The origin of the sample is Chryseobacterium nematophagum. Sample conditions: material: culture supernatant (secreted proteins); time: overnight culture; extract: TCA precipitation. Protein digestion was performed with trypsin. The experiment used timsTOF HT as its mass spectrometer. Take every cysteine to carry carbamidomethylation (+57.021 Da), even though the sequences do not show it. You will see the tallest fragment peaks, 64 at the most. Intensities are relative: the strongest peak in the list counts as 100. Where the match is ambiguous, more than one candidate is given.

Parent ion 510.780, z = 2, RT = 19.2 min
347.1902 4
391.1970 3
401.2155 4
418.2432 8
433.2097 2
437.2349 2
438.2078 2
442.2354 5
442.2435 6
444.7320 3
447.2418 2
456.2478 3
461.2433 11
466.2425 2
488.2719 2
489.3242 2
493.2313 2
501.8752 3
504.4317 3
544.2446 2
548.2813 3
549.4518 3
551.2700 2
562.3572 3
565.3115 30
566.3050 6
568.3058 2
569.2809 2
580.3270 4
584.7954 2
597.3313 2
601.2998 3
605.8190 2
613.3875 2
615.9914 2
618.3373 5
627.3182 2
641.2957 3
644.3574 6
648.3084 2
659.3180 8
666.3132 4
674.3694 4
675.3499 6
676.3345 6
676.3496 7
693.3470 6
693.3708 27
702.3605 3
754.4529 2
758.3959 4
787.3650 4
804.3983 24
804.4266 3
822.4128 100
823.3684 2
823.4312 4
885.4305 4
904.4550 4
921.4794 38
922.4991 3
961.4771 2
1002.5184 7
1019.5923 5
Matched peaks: y6 (822.4128) | y7 (921.4794) | y4 (565.3115) | y5 (693.3708) | y6-H2O (804.3983) | y7^2+ (461.2433) | y3 (418.2432) | y3-NH3 (401.2155) | y5^2+ (347.1902) | y7-NH3 (904.4550) | int(FKD) (391.1970) | b4 (456.2478) | y4-NH3 (548.2813)
Proposed sequence: VVEQFKDR [99%]
PTMs: none
Formula: C45H73N13O14
Calculated mass: 1019.5400 Da
Explained intensity: 59%
Backbone bonds with an ion: 5 of 7
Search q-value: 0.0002
Species: Chryseobacterium nematophagum
Order not fixed by the main ion series: K6-R8